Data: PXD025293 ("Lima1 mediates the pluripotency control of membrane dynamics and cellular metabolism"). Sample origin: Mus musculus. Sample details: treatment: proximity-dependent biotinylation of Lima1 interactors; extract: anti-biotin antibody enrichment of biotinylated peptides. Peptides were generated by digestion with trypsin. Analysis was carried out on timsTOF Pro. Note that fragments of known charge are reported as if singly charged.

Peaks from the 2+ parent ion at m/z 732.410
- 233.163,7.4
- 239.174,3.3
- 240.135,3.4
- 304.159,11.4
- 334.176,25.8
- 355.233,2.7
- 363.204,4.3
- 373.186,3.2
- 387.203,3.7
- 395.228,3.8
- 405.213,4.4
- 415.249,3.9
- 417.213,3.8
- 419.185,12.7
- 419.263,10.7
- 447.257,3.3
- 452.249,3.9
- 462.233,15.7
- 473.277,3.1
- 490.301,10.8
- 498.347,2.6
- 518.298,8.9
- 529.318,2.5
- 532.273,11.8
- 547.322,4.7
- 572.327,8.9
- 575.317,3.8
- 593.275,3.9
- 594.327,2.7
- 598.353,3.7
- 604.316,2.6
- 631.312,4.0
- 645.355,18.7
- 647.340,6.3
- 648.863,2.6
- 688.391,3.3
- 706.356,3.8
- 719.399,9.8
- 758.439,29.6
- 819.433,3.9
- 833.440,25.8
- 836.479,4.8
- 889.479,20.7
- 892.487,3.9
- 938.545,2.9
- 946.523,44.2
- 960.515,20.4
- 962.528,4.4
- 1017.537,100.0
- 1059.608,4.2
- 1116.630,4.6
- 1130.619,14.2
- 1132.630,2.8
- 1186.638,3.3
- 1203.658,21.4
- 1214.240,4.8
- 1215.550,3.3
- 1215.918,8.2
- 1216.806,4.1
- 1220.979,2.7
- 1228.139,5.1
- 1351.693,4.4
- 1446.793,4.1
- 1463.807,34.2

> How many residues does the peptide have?
12 amino acid residues.

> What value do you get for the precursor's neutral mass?
1462.805 Da, obtained as 2 × (m/z − 1.00728).

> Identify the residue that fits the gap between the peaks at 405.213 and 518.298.
The residue mass of leucine or isoleucine (L/I) is 113.084, which matches the gap of 113.085.

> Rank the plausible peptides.
#1 FLSGIINFIHFR, probability 99%

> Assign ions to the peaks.
a2 233.163
b4-H2O 387.203
b4 405.213
a5 490.301
b5 518.298
y4 572.327
b11++ 645.355
y5 719.399
y6 833.440
b8 892.487
y7 946.523
y8 1059.608
y9 1116.630
y10-NH3 1186.638
y10 1203.658
p 1463.807

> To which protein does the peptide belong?
Kinetochore protein Nuf2 (Nuf2, Q99P69), residues 120 to 131.